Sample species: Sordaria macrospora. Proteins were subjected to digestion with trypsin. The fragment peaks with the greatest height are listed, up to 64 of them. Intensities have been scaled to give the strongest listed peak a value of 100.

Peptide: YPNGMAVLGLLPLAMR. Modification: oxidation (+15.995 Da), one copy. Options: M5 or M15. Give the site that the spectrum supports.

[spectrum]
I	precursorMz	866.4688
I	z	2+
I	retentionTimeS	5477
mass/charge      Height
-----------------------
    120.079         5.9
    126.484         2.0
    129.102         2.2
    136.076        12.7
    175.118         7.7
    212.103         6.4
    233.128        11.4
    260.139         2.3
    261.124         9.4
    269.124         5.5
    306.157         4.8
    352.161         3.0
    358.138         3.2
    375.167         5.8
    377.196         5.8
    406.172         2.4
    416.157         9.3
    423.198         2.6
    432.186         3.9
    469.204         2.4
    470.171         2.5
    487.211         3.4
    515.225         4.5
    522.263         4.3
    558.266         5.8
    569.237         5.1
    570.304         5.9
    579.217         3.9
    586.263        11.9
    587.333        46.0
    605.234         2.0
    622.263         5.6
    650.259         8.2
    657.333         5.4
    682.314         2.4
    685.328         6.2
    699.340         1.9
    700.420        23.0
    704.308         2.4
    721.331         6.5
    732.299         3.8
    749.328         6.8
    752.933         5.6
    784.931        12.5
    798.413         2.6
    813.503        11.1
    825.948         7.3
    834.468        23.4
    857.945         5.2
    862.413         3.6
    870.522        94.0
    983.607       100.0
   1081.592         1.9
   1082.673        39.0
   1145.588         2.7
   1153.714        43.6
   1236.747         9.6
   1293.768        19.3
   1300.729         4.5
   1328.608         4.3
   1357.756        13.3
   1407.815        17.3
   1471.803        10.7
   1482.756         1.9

The ion evidence from y_5+ at 587.333, y_8+ at 870.522 and y_9+ at 983.607 matches a modified M5 and not a modification on M15. M5 bears the modification, and the peptide is YPNGM[Oxidation]AVLGLLPLAMR.

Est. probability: 0.99
Explained peaks:
m/z 175.118: y_1+ +R
m/z 306.157: y_2+ +M
m/z 377.196: y_3+ +A
m/z 587.333: y_5+ +PL
m/z 700.420: y_6+ +L
m/z 813.503: y_7+ +L
m/z 870.522: y_8+ +G
m/z 983.607: y_9+ +L
m/z 1082.673: y_10+ +V
m/z 1153.714: y_11+ +A
m/z 1300.729: y_12+ +M[Oxidation]
m/z 1357.756: y_13+ +G
m/z 1471.803: y_14+ +N
m/z 784.931: y_15++ +P
m/z 261.124: b_2+ +YP
m/z 375.167: b_3+ +N
m/z 432.186: b_4+ +G
m/z 579.217: b_5+ +M[Oxidation]
m/z 650.259: b_6+ +A
m/z 749.328: b_7+ +V
m/z 862.413: b_8+ +L
m/z 1145.588: b_11+ +GLL
m/z 570.304: y_5-NH3+
m/z 1236.747: y_12-CH4SO+
m/z 1293.768: y_13-CH4SO+
m/z 1407.815: y_14-CH4SO+
m/z 752.933: y_15-CH4SO++
m/z 358.138: b_3-NH3+
m/z 515.225: b_5-CH4SO+
m/z 586.263: b_6-CH4SO+
m/z 685.328: b_7-CH4SO+
m/z 732.299: b_7-NH3+
m/z 798.413: b_8-CH4SO+
m/z 233.128: a_2+
m/z 622.263: a_6+
m/z 721.331: a_7+
m/z 834.468: precursor-CH4SO++
m/z 857.945: precursor-NH3++
m/z 212.103: int. PN
m/z 269.124: int. PNG
m/z 416.157: int. PNGM[Oxidation]
m/z 136.076: Imm-Y